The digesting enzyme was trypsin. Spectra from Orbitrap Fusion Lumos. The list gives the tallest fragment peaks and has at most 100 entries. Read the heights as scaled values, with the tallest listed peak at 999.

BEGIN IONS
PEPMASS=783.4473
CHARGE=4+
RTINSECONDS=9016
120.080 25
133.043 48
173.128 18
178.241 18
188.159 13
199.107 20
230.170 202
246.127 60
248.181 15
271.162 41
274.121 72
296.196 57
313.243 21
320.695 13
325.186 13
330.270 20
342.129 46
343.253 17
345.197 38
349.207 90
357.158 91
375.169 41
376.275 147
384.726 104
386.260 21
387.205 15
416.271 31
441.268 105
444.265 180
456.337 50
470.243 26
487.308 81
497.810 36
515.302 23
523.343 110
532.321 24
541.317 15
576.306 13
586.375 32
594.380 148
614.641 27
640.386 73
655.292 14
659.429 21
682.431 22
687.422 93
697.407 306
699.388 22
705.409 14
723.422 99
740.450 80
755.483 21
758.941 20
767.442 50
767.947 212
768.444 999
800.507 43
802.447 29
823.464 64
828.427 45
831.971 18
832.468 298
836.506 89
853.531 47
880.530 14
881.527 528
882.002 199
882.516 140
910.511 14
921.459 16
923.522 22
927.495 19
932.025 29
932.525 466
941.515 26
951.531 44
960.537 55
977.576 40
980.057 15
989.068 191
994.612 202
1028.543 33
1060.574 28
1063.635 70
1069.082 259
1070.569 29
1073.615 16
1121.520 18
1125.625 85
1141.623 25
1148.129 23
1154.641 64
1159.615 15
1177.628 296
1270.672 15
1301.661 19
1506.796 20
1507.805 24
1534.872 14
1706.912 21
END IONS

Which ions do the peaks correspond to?
376.275 y1 +K[TMT6plex], 523.343 y2 +F, 594.380 y3 +A, 723.422 y4 +E, 836.506 y5 +I, 951.531 y6 +D, 1177.628 y8 +PE, 767.947 y9²⁺ +K[TMT6plex], 832.468 y10²⁺ +E, 882.002 y11²⁺ +V, 932.525 y12²⁺ +T, 989.068 y13²⁺ +I, 1069.082 y14²⁺ +C[Carbamidomethyl], 1125.625 y15²⁺ +I, 345.197 b1 +[TMT6plex]-D, 444.265 b2 +V, 541.317 b3 +P, 640.386 b4 +V, 697.407 b5 +G, 768.444 b6 +A, 881.527 b7 +I, 994.612 b8 +I, 1154.641 b9 +C[Carbamidomethyl], 977.576 b14²⁺, 1148.129 b17²⁺ +PED, 705.409 y4-H2O, 1159.615 y8-H2O, 758.941 y9-H2O²⁺, 823.464 y10-H2O²⁺, 923.522 y12-H2O²⁺, 980.057 y13-H2O²⁺, 1060.574 y14-NH3²⁺, 416.271 a2, 740.450 a6, 853.531 a7, 246.127 int(IC[Carbamidomethyl]-CO), 274.121 int(IC[Carbamidomethyl]), 296.196 int(VPV), 325.186 int(PVGA), 342.129 int(PED), 357.158 int(C[Carbamidomethyl]IT-H2O), 375.169 int(C[Carbamidomethyl]IT), 387.205 int(IIC[Carbamidomethyl]), 487.308 int(EK[TMT6plex]), 586.375 int(VEK[TMT6plex]), 655.292 int(PEDIEA), 687.422 int(TVEK[TMT6plex]), 699.388 int(K[TMT6plex]PED), 120.080 Imm-F, 133.043 Imm-C(cam), 230.170 cleaved tag

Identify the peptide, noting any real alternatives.
1. [TMT6plex]-DVPVGAIIC[Carbamidomethyl]ITVEK[TMT6plex]PEDIEAFK[TMT6plex] (99%)